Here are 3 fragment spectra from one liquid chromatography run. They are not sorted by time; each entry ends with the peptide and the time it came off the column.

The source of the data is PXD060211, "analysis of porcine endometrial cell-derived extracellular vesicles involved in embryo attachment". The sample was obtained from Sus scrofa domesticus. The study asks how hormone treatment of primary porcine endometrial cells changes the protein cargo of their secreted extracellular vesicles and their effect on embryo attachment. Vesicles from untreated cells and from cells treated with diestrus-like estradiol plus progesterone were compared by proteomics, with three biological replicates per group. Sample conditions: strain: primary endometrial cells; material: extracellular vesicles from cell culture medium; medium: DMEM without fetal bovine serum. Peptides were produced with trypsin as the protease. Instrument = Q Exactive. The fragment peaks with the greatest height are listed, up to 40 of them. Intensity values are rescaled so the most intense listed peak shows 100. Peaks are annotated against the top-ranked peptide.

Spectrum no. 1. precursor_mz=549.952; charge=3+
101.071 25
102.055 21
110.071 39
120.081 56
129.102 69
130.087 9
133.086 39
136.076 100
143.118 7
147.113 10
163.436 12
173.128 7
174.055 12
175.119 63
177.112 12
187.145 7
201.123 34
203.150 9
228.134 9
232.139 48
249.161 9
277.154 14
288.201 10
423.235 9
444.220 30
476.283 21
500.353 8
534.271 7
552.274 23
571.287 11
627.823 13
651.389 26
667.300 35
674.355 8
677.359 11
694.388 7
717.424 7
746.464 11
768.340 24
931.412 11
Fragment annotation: 175.119: y1, 423.235: y3, 552.274: y4, 667.300: y5, 768.340: y6, 931.412: y7, 476.283: b4, 717.424: b6, 534.271: y4-H2O, 277.154: int IY, 101.071: immonium Q, 102.055: immonium E, 120.081: immonium F, 136.076: immonium Y
Suggested sequence: KAIYLQYTDETFR [firm, 99%]
RT (min): 59.1

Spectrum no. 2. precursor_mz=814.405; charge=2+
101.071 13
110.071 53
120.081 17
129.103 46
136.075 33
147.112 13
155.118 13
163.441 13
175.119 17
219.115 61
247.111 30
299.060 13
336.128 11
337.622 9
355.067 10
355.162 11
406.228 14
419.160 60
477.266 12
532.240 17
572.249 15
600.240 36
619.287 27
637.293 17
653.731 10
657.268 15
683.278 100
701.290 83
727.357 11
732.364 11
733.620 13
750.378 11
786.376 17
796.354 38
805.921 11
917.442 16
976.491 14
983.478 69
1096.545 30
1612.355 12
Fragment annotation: 147.112: y1, 406.228: y4, 477.266: y5, 727.357: y7, 983.478: y10, 247.111: b2, 419.160: b4, 532.240: b5, 129.103: y1-H2O, 732.364: y15-NH3++, 355.162: b4-CH4SO, 219.115: a2, 101.071: immonium Q, 136.075: immonium Y
Suggested sequence: M[Oxidation]VGDIIGAQSYASTAK [firm, 99%]
RT (min): 51.2

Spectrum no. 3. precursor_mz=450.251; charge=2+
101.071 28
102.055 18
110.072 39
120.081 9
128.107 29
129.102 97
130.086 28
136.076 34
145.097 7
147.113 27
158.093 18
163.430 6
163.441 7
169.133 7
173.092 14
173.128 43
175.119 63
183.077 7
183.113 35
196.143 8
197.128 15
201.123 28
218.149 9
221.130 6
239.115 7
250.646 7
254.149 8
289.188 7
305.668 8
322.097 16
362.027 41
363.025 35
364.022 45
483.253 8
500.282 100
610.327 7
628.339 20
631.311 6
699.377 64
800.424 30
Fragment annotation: 175.119: y1, 500.282: y4, 250.646: y4++, 628.339: y5, 699.377: y6, 800.424: y7, 201.123: b2, 158.093: y1-NH3, 483.253: y4-NH3, 610.327: y5-H2O, 305.668: y5-H2O++, 183.113: b2-H2O, 254.149: b3-H2O, 173.128: a2, 145.097: int TA-CO, 169.133: int PV-CO, 173.092: int TA, 197.128: int PV, 101.071: immonium Q, 102.055: immonium E
Suggested sequence: VTAQPVER [firm, 99%]
RT (min): 16.8